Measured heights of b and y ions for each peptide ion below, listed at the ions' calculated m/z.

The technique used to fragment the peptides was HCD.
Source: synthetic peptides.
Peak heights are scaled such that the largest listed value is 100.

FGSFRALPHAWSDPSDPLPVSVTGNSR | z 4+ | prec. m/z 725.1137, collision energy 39
175.119 (int. 63) "y1"
205.097 (int. 8) "b2"
262.151 (int. 8) "y2"
433.215 (int. 24) "y4"
438.740 (int. 8) "b8^2"
458.746 (int. 18) "y9^2"
507.269 (int. 40) "b9^2"
534.263 (int. 41) "y5"
542.788 (int. 40) "b10^2"
633.331 (int. 26) "y6"
635.828 (int. 14) "b11^2"
666.336 (int. 13) "b6"
679.344 (int. 18) "b12^2"
720.363 (int. 100) "y7"
736.857 (int. 62) "b13^2"
779.420 (int. 50) "b7"
819.432 (int. 34) "y8"
820.419 (int. 22) "y23^3"
841.420 (int. 6) "b24^3"
876.473 (int. 8) "b8"
886.413 (int. 28) "b16^2"
916.485 (int. 96) "y9"
1013.532 (int. 12) "b9"
1084.569 (int. 12) "b10"
1270.648 (int. 7) "b11"
1472.707 (int. 14) "b13"

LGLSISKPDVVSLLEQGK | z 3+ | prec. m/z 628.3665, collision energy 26
147.113 (int. 23) "y1"
171.113 (int. 27) "b2"
204.134 (int. 9) "y2"
284.197 (int. 22) "b3"
332.193 (int. 12) "y3"
344.205 (int. 5) "y6^2"
371.229 (int. 20) "b4"
387.721 (int. 6) "y7^2"
437.256 (int. 12) "y8^2"
461.235 (int. 29) "y4"
484.313 (int. 15) "b5"
505.798 (int. 14) "b10^2"
574.320 (int. 53) "y5"
592.830 (int. 8) "y11^2"
598.848 (int. 8) "b12^2"
656.877 (int. 12) "y12^2"
687.404 (int. 24) "y6"
700.393 (int. 42) "y13^2"
756.935 (int. 35) "y14^2"
774.436 (int. 79) "y7"
800.451 (int. 100) "y15^2"
856.993 (int. 19) "y16^2"
885.504 (int. 64) "y17^2"
1010.588 (int. 28) "b10"
1109.656 (int. 11) "b11"
1184.652 (int. 15) "y11"

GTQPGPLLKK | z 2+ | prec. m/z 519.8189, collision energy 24
147.113 (int. 6) "y1"
159.076 (int. 4) "b2"
275.208 (int. 3) "y2"
287.135 (int. 7) "b3"
376.755 (int. 3) "y7^2"
384.188 (int. 1) "b4"
388.292 (int. 1) "y3"
440.784 (int. 10) "y8^2"
491.308 (int. 2) "y9^2"
598.429 (int. 2) "y5"
651.346 (int. 1) "b7"
655.450 (int. 4) "y6"
752.503 (int. 100) "y7"
764.430 (int. 3) "b8"
880.561 (int. 3) "y8"

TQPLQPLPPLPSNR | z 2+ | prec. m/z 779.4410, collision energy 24
175.119 (int. 4) "y1"
230.114 (int. 24) "b2"
390.722 (int. 6) "y7^2"
440.250 (int. 8) "b4"
473.247 (int. 15) "y4"
559.819 (int. 7) "y10^2"
568.309 (int. 23) "b5"
664.888 (int. 93) "y12^2"
778.446 (int. 13) "b7"
780.436 (int. 53) "y7"
990.573 (int. 100) "y9"
1118.632 (int. 15) "y10"
1328.769 (int. 20) "y12"

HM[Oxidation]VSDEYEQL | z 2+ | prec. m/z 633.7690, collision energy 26
132.102 (int. 7) "y1"
260.160 (int. 23) "y2"
285.102 (int. 5) "b2"
358.139 (int. 3) "b6^2"
384.170 (int. 5) "b3"
389.203 (int. 2) "y3"
439.671 (int. 10) "b7^2"
471.202 (int. 3) "b4"
504.192 (int. 16) "b8^2"
586.229 (int. 11) "b5"
715.272 (int. 85) "b6"
878.335 (int. 100) "b7"
1007.378 (int. 76) "b8"
1135.436 (int. 14) "b9"

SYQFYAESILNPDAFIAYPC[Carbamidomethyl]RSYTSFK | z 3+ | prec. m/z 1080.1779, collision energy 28
147.113 (int. 4) "y1"
251.103 (int. 36) "b2"
294.181 (int. 7) "y2"
379.161 (int. 100) "b3"
381.213 (int. 10) "y3"
482.261 (int. 9) "y4"
526.230 (int. 55) "b4"
573.274 (int. 8) "y9^2"
654.806 (int. 3) "y10^2"
689.293 (int. 20) "b5"
746.866 (int. 3) "y12^2"
760.330 (int. 17) "b6"
820.401 (int. 3) "y13^2"
855.919 (int. 15) "y14^2"
888.457 (int. 3) "y7"
889.373 (int. 12) "b7"
961.959 (int. 67) "y16^2"
976.405 (int. 7) "b8"
1018.980 (int. 56) "y17^2"
1048.488 (int. 9) "y8"
1075.522 (int. 81) "y18^2"
1089.489 (int. 3) "b9"
1132.064 (int. 19) "y19^2"
1145.541 (int. 46) "y9"
1175.580 (int. 49) "y20^2"
1202.573 (int. 3) "b10"
1240.102 (int. 37) "y21^2"
1275.620 (int. 47) "y22^2"
1308.604 (int. 17) "y10"
1316.616 (int. 4) "b11"
1357.152 (int. 26) "y23^2"
1379.641 (int. 20) "y11"
1430.686 (int. 16) "y24^2"
1492.725 (int. 8) "y12"
1494.715 (int. 4) "y25^2"
1639.794 (int. 6) "y13"
1710.831 (int. 6) "y14"
1922.911 (int. 7) "y16"

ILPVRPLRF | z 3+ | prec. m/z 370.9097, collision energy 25
166.086 (int. 2) "y1"
227.175 (int. 4) "b2"
344.716 (int. 1) "y5^2"
394.250 (int. 2) "y6^2"
435.271 (int. 1) "y3"
442.777 (int. 100) "y7^2"
499.319 (int. 11) "y8^2"
532.324 (int. 2) "y4"

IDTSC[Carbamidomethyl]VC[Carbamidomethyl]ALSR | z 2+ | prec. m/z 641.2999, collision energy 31
175.119 (int. 21) "y1"
229.118 (int. 56) "b2"
262.151 (int. 27) "y2"
330.166 (int. 14) "b3"
375.235 (int. 12) "y3"
433.205 (int. 13) "y7^2"
446.272 (int. 23) "y4"
476.721 (int. 4) "y8^2"
527.244 (int. 5) "y9^2"
606.303 (int. 100) "y5"
705.371 (int. 73) "y6"
865.402 (int. 88) "y7"
952.434 (int. 78) "y8"
1053.482 (int. 75) "y9"
1168.509 (int. 72) "y10"

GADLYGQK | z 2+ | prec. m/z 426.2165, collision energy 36
129.066 (int. 73) "b2"
147.113 (int. 100) "y1"
244.093 (int. 50) "b3"
275.171 (int. 5) "y2"
332.193 (int. 67) "y3"
495.256 (int. 63) "y4"
608.340 (int. 7) "y5"
723.367 (int. 5) "y6"

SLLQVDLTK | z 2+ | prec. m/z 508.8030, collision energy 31
147.113 (int. 11) "y1"
201.123 (int. 68) "b2"
248.160 (int. 13) "y2"
314.207 (int. 9) "b3"
352.203 (int. 1) "y6^2"
361.245 (int. 14) "y3"
408.745 (int. 11) "y7^2"
442.266 (int. 2) "b4"
476.271 (int. 22) "y4"
541.334 (int. 3) "b5"
575.340 (int. 60) "y5"
703.398 (int. 61) "y6"
816.483 (int. 100) "y7"
929.567 (int. 1) "y8"

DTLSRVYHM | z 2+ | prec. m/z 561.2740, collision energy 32
150.058 (int. 6) "y1"
217.082 (int. 10) "b2"
287.117 (int. 35) "y2"
330.166 (int. 1) "b3"
336.687 (int. 1) "b6^2"
396.695 (int. 1) "y6^2"
417.198 (int. 1) "b4"
418.219 (int. 1) "b7^2"
450.181 (int. 6) "y3"
453.237 (int. 8) "y7^2"
486.749 (int. 27) "b8^2"
503.761 (int. 17) "y8^2"
549.249 (int. 2) "y4"
573.299 (int. 13) "b5"
672.367 (int. 24) "b6"
705.350 (int. 3) "y5"
792.382 (int. 24) "y6"
835.431 (int. 100) "b7"
905.466 (int. 19) "y7"
972.490 (int. 8) "b8"

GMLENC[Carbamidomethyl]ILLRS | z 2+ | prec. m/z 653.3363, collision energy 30
189.069 (int. 40) "b2"
262.151 (int. 40) "y2"
302.153 (int. 22) "b3"
375.235 (int. 35) "y3"
381.221 (int. 5) "y6^2"
431.196 (int. 4) "b4"
438.242 (int. 10) "y7^2"
488.319 (int. 51) "y4"
545.239 (int. 4) "b5"
559.305 (int. 5) "y9^2"
601.403 (int. 32) "y5"
705.269 (int. 2) "b6"
761.434 (int. 39) "y6"
875.477 (int. 100) "y7"
1004.519 (int. 85) "y8"
1117.603 (int. 33) "y9"

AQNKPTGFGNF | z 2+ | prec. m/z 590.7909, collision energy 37
166.086 (int. 81) "y1"
200.103 (int. 100) "b2"
280.129 (int. 20) "y2"
314.146 (int. 24) "b3"
337.151 (int. 23) "y3"
442.241 (int. 8) "b4"
451.230 (int. 4) "b9^2"
484.219 (int. 3) "y4"
539.294 (int. 5) "b5"
640.341 (int. 6) "b6"
642.288 (int. 5) "y6"
697.363 (int. 14) "b7"
739.341 (int. 44) "y7"
844.431 (int. 8) "b8"
867.436 (int. 11) "y8"
901.453 (int. 10) "b9"
981.479 (int. 14) "y9"
1015.496 (int. 8) "b10"